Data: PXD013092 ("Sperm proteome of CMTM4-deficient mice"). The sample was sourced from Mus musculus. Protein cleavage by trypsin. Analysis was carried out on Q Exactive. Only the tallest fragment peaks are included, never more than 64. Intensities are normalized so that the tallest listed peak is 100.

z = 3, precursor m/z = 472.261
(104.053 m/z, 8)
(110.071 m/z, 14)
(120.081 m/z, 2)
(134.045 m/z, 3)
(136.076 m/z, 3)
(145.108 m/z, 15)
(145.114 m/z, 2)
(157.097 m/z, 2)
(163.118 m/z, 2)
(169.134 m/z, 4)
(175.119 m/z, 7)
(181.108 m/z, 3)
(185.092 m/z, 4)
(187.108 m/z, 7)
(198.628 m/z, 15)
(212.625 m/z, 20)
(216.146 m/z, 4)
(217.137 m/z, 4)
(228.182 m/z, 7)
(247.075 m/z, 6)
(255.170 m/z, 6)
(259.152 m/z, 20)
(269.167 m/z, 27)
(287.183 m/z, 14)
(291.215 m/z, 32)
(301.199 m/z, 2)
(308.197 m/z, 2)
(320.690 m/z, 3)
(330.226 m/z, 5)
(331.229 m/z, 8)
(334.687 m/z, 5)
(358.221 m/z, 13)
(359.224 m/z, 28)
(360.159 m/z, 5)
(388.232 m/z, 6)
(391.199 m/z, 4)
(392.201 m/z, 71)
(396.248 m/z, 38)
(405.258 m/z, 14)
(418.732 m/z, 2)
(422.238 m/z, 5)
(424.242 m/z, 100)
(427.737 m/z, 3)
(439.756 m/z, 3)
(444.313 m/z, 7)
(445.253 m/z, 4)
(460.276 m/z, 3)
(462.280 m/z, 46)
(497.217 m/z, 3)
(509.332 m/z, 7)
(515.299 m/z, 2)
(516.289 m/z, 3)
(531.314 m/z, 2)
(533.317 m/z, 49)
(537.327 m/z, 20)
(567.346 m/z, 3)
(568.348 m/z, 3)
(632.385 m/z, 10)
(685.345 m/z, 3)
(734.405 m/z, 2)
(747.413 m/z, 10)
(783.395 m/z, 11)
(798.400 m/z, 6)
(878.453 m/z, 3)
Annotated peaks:
| m/z | ion |
|---|---|
| 424.242 | b3 |
| 392.201 | b6++ |
| 533.317 | y4 |
| 462.280 | y3 |
| 396.248 | a3 |
| 291.215 | y1 |
| 269.167 | b4++ |
| 537.327 | b4 |
| 212.625 | b3++ |
| 145.108 | tag ion |
| 405.258 | y2 |
| 110.071 | imm. H |
| 287.183 | b2 |
| 783.395 | b6 |
| 632.385 | y5 |
| 747.413 | y6 |
| 104.053 | imm. M |
| 509.332 | a4 |
| 247.075 | internal MD |
| 388.232 | y2-NH3 |
| 334.687 | b5++ |
| 360.159 | internal LMD |
| 445.253 | y3-NH3 |
| 216.146 | b1 |
| 516.289 | y4-NH3 |
| 878.453 | y7 |
| 497.217 | internal HLMD |
Peptide: (itraq4)-AAHLMDVAGNK(itraq4) (99%)
Calculated mass: 1413.7642 Da
Cleavages seen: 10 of 10
Residues the ladder does not order: none